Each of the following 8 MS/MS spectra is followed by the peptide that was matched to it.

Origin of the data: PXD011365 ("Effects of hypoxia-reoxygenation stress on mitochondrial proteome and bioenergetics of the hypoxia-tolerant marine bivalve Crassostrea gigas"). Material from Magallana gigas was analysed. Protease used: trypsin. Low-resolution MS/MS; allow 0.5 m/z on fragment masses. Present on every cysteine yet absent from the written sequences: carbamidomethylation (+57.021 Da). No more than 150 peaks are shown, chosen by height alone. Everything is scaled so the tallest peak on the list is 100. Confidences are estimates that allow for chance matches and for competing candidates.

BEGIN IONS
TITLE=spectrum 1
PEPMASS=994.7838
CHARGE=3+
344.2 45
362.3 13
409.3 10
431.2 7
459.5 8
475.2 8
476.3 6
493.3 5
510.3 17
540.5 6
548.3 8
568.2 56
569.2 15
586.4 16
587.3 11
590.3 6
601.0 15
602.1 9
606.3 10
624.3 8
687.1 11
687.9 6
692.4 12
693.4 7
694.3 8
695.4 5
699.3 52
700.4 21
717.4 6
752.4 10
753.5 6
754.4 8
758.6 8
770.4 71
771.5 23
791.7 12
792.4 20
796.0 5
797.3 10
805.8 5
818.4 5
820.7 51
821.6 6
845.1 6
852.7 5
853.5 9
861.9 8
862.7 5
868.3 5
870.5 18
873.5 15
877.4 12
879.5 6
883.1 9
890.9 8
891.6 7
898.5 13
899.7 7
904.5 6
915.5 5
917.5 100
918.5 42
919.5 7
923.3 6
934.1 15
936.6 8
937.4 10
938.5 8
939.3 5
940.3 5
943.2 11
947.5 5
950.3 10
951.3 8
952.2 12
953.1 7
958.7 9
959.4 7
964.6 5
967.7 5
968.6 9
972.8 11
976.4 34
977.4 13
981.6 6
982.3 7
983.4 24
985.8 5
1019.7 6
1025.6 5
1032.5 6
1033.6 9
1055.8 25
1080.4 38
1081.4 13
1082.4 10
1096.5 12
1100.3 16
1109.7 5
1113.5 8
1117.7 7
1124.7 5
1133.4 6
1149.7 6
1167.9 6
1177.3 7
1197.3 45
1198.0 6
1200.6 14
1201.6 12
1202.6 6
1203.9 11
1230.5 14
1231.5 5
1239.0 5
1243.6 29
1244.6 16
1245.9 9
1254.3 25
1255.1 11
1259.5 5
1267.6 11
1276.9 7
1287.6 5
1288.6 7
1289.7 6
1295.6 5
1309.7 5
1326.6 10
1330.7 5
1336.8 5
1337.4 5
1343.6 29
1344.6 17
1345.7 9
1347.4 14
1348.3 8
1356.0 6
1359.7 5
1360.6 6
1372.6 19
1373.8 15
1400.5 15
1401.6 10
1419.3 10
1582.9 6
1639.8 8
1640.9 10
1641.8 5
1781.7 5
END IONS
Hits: {"CEGENPADKDNIGPIEYYPQGGFHFK": "99%"}
PTMs: only the fixed ones; Chemical formula: C133H188N34O43S; Intensity explained: 39%; Bonds covered: 15 of 25; Neutral mass: 2981.330 Da
Marked peaks: 344.2 = b6²⁺, 431.2 = y3, 590.3 = b5, 687.1 = y11²⁺ or b6, 692.4 = y6, 693.4 = y6 iso1, 820.7 = y14²⁺, 870.5 = b16²⁺, 873.5 = b8 or y23-H2O³⁺, 877.4 = y15²⁺, 917.5 = y8, 918.5 = y8 iso1, 934.1 = y16²⁺, 952.2 = b17²⁺, 1033.6 = b18²⁺, 1055.8 = y18²⁺, 1080.4 = y9, 1081.4 = y9 iso1, 1197.3 = y21²⁺, 1230.5 = b11, 1231.5 = b11 iso1, 1243.6 = y10, 1244.6 = y10 iso1, 1254.3 = y22²⁺, 1267.6 = b23-H2O²⁺, 1326.6 = b12-NH3, 1343.6 = b12, 1344.6 = b12 iso1, 1347.4 = y24²⁺, 1372.6 = y11, 1373.8 = y11 iso1, 1400.5 = b13, 1401.6 = b13 iso1, 1639.8 = y14, 1640.9 = y14 iso1

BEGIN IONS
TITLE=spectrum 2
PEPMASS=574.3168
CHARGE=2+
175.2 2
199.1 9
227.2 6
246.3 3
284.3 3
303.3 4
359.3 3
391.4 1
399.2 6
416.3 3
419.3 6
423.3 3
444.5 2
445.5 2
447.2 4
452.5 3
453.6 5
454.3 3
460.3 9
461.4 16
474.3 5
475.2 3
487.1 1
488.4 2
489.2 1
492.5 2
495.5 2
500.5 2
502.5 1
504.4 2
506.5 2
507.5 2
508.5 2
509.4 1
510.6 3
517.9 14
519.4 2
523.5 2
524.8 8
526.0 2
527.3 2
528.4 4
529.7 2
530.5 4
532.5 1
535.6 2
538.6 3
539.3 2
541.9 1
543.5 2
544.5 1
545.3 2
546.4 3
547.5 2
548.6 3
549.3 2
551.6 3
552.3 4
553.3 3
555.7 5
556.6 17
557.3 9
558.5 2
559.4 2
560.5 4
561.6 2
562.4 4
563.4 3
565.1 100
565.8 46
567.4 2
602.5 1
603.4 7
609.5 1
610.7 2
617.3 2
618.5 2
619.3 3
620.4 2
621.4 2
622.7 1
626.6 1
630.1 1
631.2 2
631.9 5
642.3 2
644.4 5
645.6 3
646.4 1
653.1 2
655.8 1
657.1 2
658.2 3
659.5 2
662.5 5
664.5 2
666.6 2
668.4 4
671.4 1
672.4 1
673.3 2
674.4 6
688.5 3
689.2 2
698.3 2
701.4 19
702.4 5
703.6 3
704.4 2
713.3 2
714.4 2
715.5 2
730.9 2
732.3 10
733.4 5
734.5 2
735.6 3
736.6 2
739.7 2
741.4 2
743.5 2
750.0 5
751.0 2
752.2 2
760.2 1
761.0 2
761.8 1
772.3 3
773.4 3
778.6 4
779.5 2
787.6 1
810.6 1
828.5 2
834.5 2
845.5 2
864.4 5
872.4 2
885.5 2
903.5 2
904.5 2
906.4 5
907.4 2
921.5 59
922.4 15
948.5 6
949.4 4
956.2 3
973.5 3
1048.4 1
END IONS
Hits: {"IIGYGNNIQR": "99%"}
PTMs: none; Chemical formula: C50H82N16O15; Intensity explained: 43%; Bonds covered: 8 of 9; Organism: Magallana gigas; Neutral mass: 1146.619 Da
Marked peaks: 175.2 = y1, 199.1 = a2, 227.2 = b2, 284.3 = b3, 303.3 = y2, 399.2 = y3-NH3, 416.3 = y3, 419.3 = a4, 447.2 = b4, 461.4 = y8²⁺, 504.4 = b5, 517.9 = y9²⁺, 565.1 = prec-H2O²⁺, 701.4 = y6, 702.4 = y6 iso1, 714.4 = b7-H2O, 732.3 = b7, 733.4 = b7 iso1, 864.4 = y7, 921.5 = y8, 922.4 = y8 iso1, 973.5 = b9

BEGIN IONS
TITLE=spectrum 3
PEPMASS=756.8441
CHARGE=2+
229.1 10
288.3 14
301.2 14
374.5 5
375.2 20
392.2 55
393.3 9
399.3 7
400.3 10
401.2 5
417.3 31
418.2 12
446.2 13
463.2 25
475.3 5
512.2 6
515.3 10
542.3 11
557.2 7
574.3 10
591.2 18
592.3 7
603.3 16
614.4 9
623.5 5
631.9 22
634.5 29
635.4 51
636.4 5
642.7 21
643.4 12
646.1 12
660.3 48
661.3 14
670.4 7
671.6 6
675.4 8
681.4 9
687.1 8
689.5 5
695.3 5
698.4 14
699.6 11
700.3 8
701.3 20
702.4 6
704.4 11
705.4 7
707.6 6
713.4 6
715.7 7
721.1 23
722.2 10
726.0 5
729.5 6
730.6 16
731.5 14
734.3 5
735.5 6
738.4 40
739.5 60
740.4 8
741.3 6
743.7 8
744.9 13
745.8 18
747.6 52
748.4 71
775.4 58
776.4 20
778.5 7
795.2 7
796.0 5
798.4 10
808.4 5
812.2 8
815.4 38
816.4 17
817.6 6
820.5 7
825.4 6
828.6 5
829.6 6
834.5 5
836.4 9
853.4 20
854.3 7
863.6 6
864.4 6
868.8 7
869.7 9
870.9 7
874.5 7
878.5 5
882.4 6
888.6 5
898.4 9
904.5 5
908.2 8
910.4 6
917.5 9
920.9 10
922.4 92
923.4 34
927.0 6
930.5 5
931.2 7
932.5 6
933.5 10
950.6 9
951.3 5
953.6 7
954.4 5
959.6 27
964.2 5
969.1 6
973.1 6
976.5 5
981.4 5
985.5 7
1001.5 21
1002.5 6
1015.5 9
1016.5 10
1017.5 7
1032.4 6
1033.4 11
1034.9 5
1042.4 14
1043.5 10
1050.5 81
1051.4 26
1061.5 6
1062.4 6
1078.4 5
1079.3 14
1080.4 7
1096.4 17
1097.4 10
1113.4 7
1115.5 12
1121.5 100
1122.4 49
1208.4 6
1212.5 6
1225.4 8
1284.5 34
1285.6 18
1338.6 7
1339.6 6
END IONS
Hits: {"NNYAQFDGWELR": "99%"}
PTMs: none; Chemical formula: C68H93N19O21; Intensity explained: 49%; Bonds covered: 10 of 11; Neutral mass: 1511.674 Da
Marked peaks: 229.1 = b2, 288.3 = y2, 375.2 = b3-NH3, 392.2 = b3, 393.3 = b3 iso1, 399.3 = y3-H2O, 417.3 = y3, 418.2 = y3 iso1, 446.2 = b4-NH3, 463.2 = b4, 574.3 = b5-NH3, 591.2 = b5, 592.3 = b5 iso1, 603.3 = y4, 660.3 = y5, 661.3 = y5 iso1, 738.4 = b6, 747.6 = prec-H2O²⁺, 775.4 = y6, 776.4 = y6 iso1, 825.4 = a7, 836.4 = b7-NH3, 853.4 = b7, 854.3 = b7 iso1, 882.4 = a8, 904.5 = y7-H2O, 910.4 = b8, 922.4 = y7, 923.4 = y7 iso1, 1032.4 = y8-H2O, 1033.4 = y8-NH3, 1050.5 = y8, 1051.4 = y8 iso1, 1078.4 = b9-H2O, 1079.3 = b9-NH3, 1080.4 = b9-NH3 iso1, 1096.4 = b9, 1097.4 = b9 iso1, 1121.5 = y9, 1122.4 = y9 iso1, 1208.4 = b10-NH3, 1225.4 = b10, 1284.5 = y10, 1285.6 = y10 iso1, 1338.6 = b11, 1339.6 = b11 iso1

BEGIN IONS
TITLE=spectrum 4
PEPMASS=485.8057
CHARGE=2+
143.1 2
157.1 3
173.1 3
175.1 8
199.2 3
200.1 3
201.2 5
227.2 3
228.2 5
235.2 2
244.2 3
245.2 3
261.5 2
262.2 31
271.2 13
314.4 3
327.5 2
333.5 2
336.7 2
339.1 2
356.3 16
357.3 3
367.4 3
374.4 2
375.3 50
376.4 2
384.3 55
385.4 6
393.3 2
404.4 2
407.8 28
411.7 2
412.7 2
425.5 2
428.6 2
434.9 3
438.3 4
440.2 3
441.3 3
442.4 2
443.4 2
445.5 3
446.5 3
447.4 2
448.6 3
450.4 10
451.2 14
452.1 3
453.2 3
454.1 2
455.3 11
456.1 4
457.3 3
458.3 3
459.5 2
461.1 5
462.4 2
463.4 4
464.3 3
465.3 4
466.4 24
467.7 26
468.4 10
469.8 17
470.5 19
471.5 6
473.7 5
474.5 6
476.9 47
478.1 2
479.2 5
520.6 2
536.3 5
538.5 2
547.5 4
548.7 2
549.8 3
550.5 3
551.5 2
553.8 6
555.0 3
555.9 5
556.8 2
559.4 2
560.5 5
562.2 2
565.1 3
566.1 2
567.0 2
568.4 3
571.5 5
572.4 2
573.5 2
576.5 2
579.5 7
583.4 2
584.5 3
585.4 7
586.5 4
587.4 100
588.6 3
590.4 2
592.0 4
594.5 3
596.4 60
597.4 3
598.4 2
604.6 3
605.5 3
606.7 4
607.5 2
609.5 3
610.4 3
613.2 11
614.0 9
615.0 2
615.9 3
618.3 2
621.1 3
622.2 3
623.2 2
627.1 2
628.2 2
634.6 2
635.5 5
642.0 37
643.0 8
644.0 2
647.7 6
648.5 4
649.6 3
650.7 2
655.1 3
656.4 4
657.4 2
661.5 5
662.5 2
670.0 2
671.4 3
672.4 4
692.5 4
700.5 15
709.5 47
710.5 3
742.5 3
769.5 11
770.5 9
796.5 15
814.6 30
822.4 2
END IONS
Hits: {"GVNIVLISR": "99%"}
PTMs: none; Chemical formula: C43H79N13O12; Intensity explained: 55%; Bonds covered: 6 of 8; Neutral mass: 969.597 Da
Marked peaks: 175.1 = y1, 262.2 = y2, 271.2 = b3, 356.3 = a4, 375.3 = y3, 376.4 = y3 iso1, 384.3 = b4, 385.4 = b4 iso1, 407.8 = y7²⁺, 455.3 = a5, 465.3 = b5-H2O, 466.4 = b5-NH3, 470.5 = y4-H2O, 471.5 = y4-H2O iso1, 476.9 = prec-H2O²⁺, 579.5 = b6-NH3, 587.4 = y5, 588.6 = y5 iso1, 596.4 = b6, 597.4 = b6 iso1, 692.5 = b7-NH3, 700.5 = y6, 709.5 = b7, 710.5 = b7 iso1, 796.5 = b8, 814.6 = y7

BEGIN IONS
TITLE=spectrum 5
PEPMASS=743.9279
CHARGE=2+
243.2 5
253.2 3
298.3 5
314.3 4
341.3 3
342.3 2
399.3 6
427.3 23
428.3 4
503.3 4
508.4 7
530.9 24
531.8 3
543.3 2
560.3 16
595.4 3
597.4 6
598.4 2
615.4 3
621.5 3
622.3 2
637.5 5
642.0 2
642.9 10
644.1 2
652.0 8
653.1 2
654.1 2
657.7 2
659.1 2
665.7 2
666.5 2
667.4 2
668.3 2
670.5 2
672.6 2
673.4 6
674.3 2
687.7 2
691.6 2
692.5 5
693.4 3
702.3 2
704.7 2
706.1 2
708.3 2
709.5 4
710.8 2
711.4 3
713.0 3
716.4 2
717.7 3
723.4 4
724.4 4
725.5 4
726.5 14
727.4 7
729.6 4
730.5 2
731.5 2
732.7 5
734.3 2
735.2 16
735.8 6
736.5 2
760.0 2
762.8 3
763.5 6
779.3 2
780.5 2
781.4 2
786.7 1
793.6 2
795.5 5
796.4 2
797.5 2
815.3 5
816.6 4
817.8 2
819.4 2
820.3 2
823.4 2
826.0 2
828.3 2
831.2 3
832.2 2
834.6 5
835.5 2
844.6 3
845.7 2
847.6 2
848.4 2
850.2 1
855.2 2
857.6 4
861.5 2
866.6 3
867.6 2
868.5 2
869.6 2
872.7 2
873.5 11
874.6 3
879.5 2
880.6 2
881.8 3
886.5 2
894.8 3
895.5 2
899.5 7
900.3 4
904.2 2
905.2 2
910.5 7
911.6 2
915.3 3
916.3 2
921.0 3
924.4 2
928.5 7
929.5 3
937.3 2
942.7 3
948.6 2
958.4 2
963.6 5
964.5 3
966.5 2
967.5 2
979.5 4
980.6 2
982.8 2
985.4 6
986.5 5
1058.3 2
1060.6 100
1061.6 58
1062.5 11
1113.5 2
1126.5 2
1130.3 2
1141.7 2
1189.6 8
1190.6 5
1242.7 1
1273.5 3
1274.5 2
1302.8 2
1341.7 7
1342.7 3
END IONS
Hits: {"LALEPEAAAIYVVK": "99%"}
PTMs: none; Chemical formula: C70H115N15O20; Intensity explained: 46%; Bonds covered: 8 of 13; Neutral mass: 1485.841 Da
Marked peaks: 298.3 = b3, 399.3 = a4, 427.3 = b4, 428.3 = b4 iso1, 508.4 = y4, 530.9 = y10²⁺, 642.9 = y12-H2O²⁺, 652.0 = y12²⁺, 692.5 = y6, 693.4 = y6 iso1, 724.4 = b7, 735.2 = prec-H2O²⁺, 763.5 = y7, 795.5 = b8, 796.4 = b8 iso1, 866.6 = b9, 963.6 = y9, 964.5 = y9 iso1, 979.5 = b10, 980.6 = b10 iso1, 1060.6 = y10, 1061.6 = y10 iso1, 1189.6 = y11, 1190.6 = y11 iso1, 1302.8 = y12

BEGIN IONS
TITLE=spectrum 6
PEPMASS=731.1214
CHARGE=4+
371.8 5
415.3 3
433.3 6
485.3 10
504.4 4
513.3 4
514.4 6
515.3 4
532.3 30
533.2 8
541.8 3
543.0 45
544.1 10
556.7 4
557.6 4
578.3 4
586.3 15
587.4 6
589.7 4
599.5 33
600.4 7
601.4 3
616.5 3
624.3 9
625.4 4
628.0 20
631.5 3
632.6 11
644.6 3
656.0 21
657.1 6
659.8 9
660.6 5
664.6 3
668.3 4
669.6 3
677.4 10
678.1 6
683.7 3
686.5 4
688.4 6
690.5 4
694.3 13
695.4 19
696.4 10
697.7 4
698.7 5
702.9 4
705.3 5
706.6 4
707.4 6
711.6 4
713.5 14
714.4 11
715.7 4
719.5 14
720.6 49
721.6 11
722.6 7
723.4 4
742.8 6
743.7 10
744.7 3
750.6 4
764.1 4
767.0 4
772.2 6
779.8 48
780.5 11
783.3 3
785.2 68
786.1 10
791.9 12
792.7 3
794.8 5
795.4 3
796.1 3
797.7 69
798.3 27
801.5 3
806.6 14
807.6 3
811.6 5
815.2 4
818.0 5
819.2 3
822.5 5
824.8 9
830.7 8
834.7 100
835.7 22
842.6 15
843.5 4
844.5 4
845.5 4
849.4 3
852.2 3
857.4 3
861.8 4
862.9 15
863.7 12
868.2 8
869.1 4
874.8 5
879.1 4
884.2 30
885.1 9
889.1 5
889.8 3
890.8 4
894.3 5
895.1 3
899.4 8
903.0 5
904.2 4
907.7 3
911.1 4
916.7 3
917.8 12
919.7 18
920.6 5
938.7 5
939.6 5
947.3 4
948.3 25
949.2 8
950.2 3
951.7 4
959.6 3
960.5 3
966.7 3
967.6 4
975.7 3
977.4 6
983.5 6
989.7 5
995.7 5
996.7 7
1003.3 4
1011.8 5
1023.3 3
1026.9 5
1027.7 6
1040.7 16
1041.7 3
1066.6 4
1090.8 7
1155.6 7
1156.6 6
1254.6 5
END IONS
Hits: {"TAM(ox)LVYFGQQVVEEILDVQRPGCPR": "99%"}
PTMs: oxidation on M3; Chemical formula: C128H205N35O39S2; Intensity explained: 48%; Bonds covered: 14 of 24; Neutral mass: 2920.456 Da
Marked peaks: 433.3 = b4, 485.3 = y8²⁺, 532.3 = b5, 533.2 = b5 iso1, 543.0 = y9²⁺, 586.3 = y5, 587.4 = y5 iso1, 599.5 = y10²⁺, 632.6 = y16³⁺, 656.0 = y11²⁺, 677.4 = b12²⁺ or b6-H2O, 694.3 = y18³⁺, 695.4 = b6, 696.4 = b6 iso1, 720.6 = y12²⁺, 785.2 = y13²⁺, 797.7 = y20³⁺ or b14-H2O²⁺, 806.6 = b14²⁺, 830.7 = y21³⁺, 834.7 = y14²⁺, 842.6 = b7, 843.5 = b7 iso1, 862.9 = b15²⁺, 884.2 = y15²⁺, 919.7 = b16²⁺, 948.3 = y16²⁺, 1040.7 = y18²⁺, 1155.6 = b10, 1156.6 = b10 iso1

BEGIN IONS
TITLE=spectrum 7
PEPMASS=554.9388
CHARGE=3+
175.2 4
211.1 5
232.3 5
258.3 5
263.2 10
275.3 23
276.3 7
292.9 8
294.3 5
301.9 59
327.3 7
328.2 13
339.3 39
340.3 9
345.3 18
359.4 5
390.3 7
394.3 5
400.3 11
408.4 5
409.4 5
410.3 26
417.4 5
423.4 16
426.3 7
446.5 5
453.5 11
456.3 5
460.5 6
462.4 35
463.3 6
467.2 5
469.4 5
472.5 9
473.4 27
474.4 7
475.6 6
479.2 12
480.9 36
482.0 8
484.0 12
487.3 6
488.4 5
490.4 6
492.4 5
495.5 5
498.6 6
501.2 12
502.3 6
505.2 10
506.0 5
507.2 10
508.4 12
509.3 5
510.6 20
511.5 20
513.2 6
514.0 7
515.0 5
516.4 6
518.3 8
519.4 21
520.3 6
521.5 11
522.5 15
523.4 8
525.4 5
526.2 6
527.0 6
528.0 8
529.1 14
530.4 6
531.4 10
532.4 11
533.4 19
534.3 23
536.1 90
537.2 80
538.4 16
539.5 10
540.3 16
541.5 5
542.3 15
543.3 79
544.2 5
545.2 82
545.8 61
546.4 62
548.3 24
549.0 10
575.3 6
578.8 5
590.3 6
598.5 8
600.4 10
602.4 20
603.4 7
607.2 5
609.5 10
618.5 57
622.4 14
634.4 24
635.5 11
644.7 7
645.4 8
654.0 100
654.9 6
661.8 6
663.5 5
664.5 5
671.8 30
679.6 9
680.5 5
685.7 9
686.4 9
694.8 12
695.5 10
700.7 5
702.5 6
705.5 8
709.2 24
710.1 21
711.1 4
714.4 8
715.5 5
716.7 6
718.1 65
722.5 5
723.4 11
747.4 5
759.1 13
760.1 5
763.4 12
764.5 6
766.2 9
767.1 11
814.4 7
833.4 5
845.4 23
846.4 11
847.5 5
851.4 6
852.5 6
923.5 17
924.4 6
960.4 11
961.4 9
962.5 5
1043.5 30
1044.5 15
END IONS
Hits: {"EVQAFQDKDPDDKK": "99%"}
PTMs: none; Chemical formula: C71H111N19O27; Intensity explained: 25%; Bonds covered: 10 of 13; Neutral mass: 1661.795 Da
Marked peaks: 275.3 = y2, 301.9 = y5²⁺, 390.3 = y3, 423.4 = y7²⁺, 480.9 = y8²⁺, 505.2 = y4, 531.4 = b9²⁺, 545.2 = y9²⁺, 575.3 = b5, 602.4 = y5, 603.4 = y5 iso1, 618.5 = y10²⁺, 654.0 = y11²⁺, 694.8 = b12²⁺, 718.1 = y12²⁺, 845.4 = y7, 846.4 = y7 iso1, 960.4 = y8

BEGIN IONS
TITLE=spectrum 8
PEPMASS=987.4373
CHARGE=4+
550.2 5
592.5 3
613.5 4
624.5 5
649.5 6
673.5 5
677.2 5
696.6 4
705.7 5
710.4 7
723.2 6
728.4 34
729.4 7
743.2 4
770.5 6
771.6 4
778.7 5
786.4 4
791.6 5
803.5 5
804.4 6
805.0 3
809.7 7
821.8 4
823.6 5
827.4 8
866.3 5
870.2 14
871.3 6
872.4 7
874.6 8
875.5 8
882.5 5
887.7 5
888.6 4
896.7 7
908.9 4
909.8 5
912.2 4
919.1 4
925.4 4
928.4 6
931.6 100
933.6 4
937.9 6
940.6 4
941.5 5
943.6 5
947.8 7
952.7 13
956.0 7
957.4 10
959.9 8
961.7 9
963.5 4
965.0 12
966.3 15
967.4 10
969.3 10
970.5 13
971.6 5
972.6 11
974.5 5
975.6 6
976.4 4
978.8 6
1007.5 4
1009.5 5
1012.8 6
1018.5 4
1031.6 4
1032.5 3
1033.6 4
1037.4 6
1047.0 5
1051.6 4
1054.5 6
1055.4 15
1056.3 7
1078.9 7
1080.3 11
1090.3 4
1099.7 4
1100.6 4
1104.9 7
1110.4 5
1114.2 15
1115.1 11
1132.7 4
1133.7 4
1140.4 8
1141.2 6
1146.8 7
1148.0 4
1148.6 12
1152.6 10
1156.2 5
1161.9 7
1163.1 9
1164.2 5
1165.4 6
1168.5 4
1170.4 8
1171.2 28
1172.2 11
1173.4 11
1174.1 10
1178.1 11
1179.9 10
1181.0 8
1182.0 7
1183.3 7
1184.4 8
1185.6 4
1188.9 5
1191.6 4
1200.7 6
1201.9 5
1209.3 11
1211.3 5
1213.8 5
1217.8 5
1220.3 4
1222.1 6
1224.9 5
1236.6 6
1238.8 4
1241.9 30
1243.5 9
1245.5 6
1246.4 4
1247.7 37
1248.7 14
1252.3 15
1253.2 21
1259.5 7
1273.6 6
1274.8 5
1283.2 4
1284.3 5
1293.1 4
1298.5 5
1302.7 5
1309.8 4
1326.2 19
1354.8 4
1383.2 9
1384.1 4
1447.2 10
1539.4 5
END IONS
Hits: {"SPNIVLADADMEQAVETSHFALYFNQGQCCCAGSR": "90%"}
PTMs: only the fixed ones; Chemical formula: C165H252N48O57S4; Intensity explained: 10%; Bonds covered: 8 of 34; Neutral mass: 3945.720 Da
Marked peaks: 550.2 = y5, 624.5 = b6, 710.4 = y6, 728.4 = b14²⁺, 870.2 = y7, 871.3 = y7 iso1, 1055.4 = y9, 1056.3 = y9 iso1, 1114.2 = b21²⁺, 1252.3 = b23²⁺